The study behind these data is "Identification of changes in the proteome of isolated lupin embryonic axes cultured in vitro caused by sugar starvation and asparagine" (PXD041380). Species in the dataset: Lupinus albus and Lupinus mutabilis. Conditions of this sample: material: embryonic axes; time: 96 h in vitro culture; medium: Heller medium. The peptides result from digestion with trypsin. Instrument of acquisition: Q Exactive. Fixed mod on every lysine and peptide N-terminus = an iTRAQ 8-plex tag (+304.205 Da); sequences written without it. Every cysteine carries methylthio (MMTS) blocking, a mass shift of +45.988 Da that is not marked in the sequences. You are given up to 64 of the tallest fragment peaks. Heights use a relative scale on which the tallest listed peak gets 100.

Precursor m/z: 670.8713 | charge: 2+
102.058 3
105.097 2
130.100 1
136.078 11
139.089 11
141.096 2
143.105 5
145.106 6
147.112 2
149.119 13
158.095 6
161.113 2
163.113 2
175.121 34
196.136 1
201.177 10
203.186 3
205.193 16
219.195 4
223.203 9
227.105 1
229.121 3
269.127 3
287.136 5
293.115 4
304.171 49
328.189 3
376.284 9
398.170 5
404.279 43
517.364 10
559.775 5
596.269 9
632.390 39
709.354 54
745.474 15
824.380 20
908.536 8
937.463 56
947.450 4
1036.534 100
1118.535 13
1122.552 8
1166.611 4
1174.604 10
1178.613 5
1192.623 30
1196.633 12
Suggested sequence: VLDIYEER
Probability: 0.99
Mods: only the fixed ones | Chemical formula: C53[13C]7H97N14[15N]O19 | Calculated monoisotopic mass: 1339.7290 Da | Precursor error: -0.7 ppm | Bond coverage: 6 of 7 | Measured neutral mass: 1339.728 Da
Peak labels: imm(Y) at 136.08, y1-NH3 at 158.10, y1 at 175.12, y2-NH3 at 287.14, int. YE at 293.12, a1 at 376.28, b1 at 404.28, b2 at 517.36, y4 at 596.27, b3 at 632.39, y5 at 709.35, b4 at 745.47, y6 at 824.38, b5 at 908.54, y7 at 937.46, b7 at 1166.61